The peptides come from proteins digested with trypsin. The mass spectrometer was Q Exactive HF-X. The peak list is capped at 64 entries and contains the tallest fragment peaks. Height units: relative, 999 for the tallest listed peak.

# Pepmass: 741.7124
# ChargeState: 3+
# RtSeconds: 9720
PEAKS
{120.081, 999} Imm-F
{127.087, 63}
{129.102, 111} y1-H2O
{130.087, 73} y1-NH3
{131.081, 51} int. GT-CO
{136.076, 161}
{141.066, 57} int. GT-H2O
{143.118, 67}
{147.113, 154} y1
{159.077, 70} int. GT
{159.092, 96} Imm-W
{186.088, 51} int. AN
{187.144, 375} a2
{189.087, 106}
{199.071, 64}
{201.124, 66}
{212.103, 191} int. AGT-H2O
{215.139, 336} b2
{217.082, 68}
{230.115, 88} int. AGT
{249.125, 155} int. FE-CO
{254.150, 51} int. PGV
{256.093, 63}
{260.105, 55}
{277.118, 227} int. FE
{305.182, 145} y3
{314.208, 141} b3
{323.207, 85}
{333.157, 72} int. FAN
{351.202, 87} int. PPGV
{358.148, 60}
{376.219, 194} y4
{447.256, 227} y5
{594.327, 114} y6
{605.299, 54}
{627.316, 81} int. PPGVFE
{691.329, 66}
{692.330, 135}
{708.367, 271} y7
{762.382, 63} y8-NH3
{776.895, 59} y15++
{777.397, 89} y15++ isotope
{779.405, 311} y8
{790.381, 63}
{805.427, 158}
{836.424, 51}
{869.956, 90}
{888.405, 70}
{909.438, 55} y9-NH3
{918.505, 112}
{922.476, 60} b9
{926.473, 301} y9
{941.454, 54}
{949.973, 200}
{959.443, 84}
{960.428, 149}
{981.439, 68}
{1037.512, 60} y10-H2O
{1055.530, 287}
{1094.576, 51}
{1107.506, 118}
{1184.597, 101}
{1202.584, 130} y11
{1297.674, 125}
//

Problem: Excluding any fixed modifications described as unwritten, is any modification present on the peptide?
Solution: Modifications to report: none.

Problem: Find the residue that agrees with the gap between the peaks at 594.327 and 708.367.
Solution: Here the gap is 114.040, a match for asparagine (N) with its residue mass of 114.043.

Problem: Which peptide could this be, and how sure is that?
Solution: TIVWNGPPGVFEFANFAAGTK - 99%

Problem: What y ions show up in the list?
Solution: y1, y3, y4, y5, y6, y7, y8, y9, y11 and y15.

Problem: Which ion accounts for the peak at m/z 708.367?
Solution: m/z 708.367 corresponds to y7, i.e. the last 7 residues (NFAAGTK), charge 1+.

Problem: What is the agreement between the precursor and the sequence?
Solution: By calculation the m/z is 741.7126, which means an error of -0.3 ppm.